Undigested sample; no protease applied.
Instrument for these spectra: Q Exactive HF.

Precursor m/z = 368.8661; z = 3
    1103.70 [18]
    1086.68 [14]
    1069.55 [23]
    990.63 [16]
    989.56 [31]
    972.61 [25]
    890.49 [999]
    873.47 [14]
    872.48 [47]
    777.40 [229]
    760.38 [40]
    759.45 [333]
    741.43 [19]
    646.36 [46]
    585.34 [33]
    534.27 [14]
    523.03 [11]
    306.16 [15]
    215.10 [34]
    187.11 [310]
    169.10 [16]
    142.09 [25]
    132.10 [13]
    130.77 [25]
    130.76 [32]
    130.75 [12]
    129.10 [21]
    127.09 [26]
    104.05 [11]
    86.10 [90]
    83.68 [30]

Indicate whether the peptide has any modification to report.
No, nothing to report.

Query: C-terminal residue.
M = methionine.

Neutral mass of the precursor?
Computed: 1103.576 Da. Method: (m/z − 1.00728) × 3.

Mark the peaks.
306.16 is y2 +RM; 534.27 is y4 +ID; 777.40 is y6 +SR; 890.49 is y7 +I; 989.56 is y8 +V; 215.10 is b2 +DV; 760.38 is y6-NH3; 872.48 is y7-H2O; 873.47 is y7-NH3; 187.11 is a2; 86.10 is imm(L/I); 104.05 is imm(M)

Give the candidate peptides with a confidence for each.
DVISRIDRM
Certainty: 99%

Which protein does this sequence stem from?
Mediator of RNA polymerase II transcription subunit 27 (MED27, Q6P2C8), residues 164 to 172.

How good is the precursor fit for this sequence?
Referenced to the computed m/z of 368.8659, the error is +0.7 ppm.